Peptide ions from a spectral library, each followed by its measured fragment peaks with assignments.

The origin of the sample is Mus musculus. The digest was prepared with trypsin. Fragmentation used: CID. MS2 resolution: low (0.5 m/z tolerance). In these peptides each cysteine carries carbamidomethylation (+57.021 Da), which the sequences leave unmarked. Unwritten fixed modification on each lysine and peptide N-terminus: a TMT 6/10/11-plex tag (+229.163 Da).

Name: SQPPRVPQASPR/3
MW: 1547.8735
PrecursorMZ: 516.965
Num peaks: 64
175.1 65 y1
230.2 52
255.1 105 y2-NH3
272.1 65 y2
317.1 36 b1
319.7 31
328.3 176 y6(2+)
334.2 61
377.5 43
384.2 67
391.2 39
398.2 374 b5(2+)
425.2 47
430.2 100 y4
433.7 57
439.4 46
445.2 240 b2
447.7 95 b6(2+)
467.2 53
481.9 548
484.3 111
486.2 46
490.7 148
495.0 60
495.6 62
496.3 80 b7(2+)
499.2 205
500.8 32
501.5 34
502.4 825
505.0 51
505.7 70
507.0 378
508.0 88
511.0 863 parent-H2O(3+)
544.5 79
546.4 32
552.9 196 y10(2+)
558.3 57 y5
560.3 134 b8(2+)
580.4 128
581.9 64
595.9 207 b9(2+)
604.7 35
617.0 122 y11(2+)
623.5 28
624.3 35
625.2 83
630.5 155 b10-H2O(2+)
639.4 712 b4 or b10(2+)
655.4 433 y6
657.2 59
660.4 163
672.7 51
674.2 53
678.9 36
688.1 474 b11(2+)
696.4 999
697.6 719
711.3 40
754.2 160 y7
755.3 29 y7+i
778.3 88 b5-NH3
877.5 123
P(correct): 0.99